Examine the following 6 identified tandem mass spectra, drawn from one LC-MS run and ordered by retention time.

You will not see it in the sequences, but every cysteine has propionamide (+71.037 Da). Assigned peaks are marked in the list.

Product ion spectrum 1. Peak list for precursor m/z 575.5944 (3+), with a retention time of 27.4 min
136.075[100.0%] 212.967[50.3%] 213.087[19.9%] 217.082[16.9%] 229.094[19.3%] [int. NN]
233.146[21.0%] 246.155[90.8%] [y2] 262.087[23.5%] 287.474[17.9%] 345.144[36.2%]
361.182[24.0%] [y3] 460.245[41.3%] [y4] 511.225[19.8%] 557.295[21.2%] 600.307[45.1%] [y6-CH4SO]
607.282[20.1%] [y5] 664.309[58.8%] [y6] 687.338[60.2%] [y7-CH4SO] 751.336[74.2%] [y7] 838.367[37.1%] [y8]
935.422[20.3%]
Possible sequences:
1. INM(ox)NGINNSSGM(ox)VDAR 90%
Elemental formula: C66H113N23O27S2; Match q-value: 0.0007; Observed mass: 1723.761 Da; Stretches of unproven order: I1-N8, A15-R16

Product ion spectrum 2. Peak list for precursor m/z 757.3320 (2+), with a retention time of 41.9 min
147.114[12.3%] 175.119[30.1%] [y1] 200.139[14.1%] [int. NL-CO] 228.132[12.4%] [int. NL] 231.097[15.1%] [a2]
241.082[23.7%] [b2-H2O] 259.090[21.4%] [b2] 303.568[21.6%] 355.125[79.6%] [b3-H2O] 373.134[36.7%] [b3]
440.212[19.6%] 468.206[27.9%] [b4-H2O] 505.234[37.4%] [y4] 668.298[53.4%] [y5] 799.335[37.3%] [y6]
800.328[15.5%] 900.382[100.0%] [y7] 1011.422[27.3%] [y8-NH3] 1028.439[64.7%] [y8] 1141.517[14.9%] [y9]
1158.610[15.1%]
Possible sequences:
1. EENLQTMYSQDR 99%
Elemental formula: C61H96N18O25S; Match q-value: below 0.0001; Observed mass: 1512.649 Da; Stretches of unproven order: S9-D11

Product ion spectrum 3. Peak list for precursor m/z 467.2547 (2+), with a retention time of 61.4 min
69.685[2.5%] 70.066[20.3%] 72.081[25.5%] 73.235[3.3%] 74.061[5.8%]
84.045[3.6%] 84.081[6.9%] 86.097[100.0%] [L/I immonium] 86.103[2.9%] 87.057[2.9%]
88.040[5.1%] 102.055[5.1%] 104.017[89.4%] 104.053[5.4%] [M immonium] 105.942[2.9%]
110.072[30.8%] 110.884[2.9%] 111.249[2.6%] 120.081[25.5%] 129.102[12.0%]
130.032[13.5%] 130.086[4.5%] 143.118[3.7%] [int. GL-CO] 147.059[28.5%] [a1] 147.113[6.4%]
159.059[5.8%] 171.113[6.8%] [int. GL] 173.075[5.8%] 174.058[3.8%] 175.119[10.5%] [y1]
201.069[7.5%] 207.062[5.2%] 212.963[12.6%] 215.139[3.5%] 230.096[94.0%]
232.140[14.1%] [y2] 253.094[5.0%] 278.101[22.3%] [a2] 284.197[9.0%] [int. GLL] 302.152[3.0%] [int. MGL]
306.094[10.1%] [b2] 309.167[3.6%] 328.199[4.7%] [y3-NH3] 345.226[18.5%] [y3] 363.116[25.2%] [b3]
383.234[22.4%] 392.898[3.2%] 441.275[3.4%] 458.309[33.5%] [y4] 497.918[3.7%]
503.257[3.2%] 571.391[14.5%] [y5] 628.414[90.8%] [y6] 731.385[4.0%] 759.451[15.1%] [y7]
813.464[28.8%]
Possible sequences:
1. CMGLLIGR 99%
Elemental formula: C39H72N12O10S2; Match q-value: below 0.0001; Observed mass: 932.495 Da; Stretches of unproven order: none

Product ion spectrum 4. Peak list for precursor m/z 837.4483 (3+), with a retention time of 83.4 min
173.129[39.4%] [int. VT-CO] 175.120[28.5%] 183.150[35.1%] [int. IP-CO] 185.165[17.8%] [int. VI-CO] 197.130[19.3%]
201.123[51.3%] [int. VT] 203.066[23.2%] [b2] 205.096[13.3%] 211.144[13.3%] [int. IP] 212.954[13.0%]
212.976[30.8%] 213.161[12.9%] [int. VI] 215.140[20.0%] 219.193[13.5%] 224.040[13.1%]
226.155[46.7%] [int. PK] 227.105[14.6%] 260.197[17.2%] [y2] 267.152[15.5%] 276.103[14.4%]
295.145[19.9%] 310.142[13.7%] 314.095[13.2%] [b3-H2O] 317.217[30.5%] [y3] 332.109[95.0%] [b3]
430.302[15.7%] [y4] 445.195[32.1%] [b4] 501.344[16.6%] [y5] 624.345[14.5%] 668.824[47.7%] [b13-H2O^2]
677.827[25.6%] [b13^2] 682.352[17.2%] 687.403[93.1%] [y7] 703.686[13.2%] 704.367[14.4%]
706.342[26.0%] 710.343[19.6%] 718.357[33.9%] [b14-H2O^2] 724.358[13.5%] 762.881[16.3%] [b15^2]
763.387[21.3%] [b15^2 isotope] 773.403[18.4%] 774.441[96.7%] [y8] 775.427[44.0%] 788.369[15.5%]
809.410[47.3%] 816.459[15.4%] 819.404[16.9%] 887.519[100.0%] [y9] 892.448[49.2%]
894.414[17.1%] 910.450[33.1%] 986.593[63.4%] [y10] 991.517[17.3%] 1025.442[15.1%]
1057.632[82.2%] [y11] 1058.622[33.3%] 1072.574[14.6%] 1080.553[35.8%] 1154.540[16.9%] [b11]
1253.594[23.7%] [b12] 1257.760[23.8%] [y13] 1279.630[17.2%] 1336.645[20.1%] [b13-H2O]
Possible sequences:
1. SDEIPKPSQDGVTVAVISGEALGIK 99%
Elemental formula: C109H184N28O39; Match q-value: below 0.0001; Observed mass: 2509.323 Da; Stretches of unproven order: S1-D2, P5-G11, G19-E20, I24-K25

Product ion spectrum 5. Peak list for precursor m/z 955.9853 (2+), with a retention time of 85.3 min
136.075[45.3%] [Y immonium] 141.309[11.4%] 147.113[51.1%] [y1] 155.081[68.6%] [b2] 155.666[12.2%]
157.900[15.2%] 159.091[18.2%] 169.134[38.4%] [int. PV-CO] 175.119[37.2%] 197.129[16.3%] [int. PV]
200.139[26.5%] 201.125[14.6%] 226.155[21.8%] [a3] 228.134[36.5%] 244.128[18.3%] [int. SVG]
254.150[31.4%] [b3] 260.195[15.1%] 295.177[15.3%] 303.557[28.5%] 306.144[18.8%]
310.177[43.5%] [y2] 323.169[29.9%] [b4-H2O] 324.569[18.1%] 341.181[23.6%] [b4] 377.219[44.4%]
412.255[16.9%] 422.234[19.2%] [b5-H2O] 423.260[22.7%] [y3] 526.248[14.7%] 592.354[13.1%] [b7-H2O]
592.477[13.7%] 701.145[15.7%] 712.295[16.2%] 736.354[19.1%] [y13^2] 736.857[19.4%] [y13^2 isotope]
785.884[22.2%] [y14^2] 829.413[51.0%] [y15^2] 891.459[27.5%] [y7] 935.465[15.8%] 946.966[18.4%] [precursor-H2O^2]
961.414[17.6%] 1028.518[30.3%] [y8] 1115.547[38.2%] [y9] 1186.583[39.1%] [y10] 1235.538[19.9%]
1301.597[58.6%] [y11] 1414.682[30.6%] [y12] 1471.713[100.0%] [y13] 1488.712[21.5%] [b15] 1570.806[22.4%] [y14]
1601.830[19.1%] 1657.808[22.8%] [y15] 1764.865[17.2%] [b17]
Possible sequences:
1. GPVSVGIDASHSSFFLYK 99%
Elemental formula: C89H131N21O26; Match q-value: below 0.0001; Observed mass: 1909.956 Da; Stretches of unproven order: G1-P2, S12-F15

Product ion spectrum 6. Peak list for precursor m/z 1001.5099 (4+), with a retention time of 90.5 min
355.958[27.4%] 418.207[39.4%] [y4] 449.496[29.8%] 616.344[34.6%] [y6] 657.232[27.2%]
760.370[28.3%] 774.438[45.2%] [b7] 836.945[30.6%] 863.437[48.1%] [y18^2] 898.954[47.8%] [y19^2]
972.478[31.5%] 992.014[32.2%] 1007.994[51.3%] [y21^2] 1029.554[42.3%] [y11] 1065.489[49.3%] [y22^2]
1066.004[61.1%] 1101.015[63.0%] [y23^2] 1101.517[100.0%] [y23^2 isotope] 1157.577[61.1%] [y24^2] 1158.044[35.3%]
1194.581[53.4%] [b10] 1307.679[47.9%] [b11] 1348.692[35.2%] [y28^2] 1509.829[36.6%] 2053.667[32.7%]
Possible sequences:
1. LTAFELVYEQIPATLIADSMAAAAM(ox)AHQGVSAVVVGADR 90%
Elemental formula: C176H284N46O56S2; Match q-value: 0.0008; Observed mass: 4002.010 Da; Stretches of unproven order: L1-V7, Y8-Q10, P12-L15, S19-M20, A22-Q28, G29-V33, G36-R39

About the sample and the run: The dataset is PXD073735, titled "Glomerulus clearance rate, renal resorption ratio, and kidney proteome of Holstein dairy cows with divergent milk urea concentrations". Origin (species): Bos taurus. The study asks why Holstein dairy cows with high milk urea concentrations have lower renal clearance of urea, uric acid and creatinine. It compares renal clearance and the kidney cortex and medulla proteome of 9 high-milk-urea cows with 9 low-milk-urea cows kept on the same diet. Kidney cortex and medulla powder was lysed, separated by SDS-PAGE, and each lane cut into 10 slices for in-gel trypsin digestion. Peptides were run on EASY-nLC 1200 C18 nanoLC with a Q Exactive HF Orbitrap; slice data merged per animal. The sample: strain: German Holstein; material: kidney cortex and medulla; medium: total mixed ration, 15% crude protein. Digest: trypsin. Spectra were acquired on Q Exactive HF.